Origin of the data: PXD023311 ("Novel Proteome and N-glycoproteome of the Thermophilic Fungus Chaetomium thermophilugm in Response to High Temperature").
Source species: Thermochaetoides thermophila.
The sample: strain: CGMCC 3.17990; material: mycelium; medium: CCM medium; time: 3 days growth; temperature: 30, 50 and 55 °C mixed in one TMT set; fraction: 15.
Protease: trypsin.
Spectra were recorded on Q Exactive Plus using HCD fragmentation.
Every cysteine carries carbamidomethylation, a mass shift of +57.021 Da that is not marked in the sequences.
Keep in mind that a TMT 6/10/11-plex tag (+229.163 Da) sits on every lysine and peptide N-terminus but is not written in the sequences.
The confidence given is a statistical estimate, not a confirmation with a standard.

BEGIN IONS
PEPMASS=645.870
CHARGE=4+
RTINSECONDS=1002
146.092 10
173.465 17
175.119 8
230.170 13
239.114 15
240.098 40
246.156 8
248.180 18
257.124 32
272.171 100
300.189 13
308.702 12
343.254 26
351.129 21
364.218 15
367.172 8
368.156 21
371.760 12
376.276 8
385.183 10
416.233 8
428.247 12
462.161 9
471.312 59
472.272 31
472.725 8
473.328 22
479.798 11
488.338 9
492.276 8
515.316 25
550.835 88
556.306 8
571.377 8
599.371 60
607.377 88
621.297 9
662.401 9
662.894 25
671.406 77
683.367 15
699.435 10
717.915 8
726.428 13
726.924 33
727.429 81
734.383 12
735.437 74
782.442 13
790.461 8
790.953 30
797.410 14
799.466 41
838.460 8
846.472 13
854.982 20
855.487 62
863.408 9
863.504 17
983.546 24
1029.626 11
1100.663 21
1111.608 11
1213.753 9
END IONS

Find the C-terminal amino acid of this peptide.
The residue is lysine (K).

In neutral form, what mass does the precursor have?
Mass (neutral) 2579.451 Da, computed as (m/z − 1.00728) × 4.

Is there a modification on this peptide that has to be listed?
Nope.

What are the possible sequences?
LQQQQQQQQIAASELRPK
Probability correct: 99%
Other contenders: none in contention

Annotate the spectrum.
{"cleaved tag": 230.170, "internal QQ": 257.124, "b1": 343.254, "y4 2+": 371.760, "y1": 376.276, "internal QQQ": 385.183, "b2": 471.312, "y2": 473.328, "y6 2+": 479.798, "y7 2+": 515.316, "y8 2+": 550.835, "a3": 571.377, "b3": 599.371, "y9 2+": 607.377, "y10-H2O 2+": 662.401, "y10-NH3 2+": 662.894, "y10 2+": 671.406, "a4": 699.435, "y11-H2O 2+": 726.428, "y11-NH3 2+": 726.924, "b4": 727.429, "y11 2+": 735.437, "y12-H2O 2+": 790.461, "y12-NH3 2+": 790.953, "y12 2+": 799.466, "b5-NH3": 838.460, "y13-NH3 2+": 854.982, "b5": 855.487, "b6": 983.546, "y7": 1029.626, "y8": 1100.663, "b7": 1111.608, "y9": 1213.753}
Likely also present: QNPNNM[+15.9949]QELFSDPR (3+, m/z 645.64): y1 175.119, y2 272.171, b2 472.272, y5 621.297, b4 683.367, y6 734.383, b5 797.410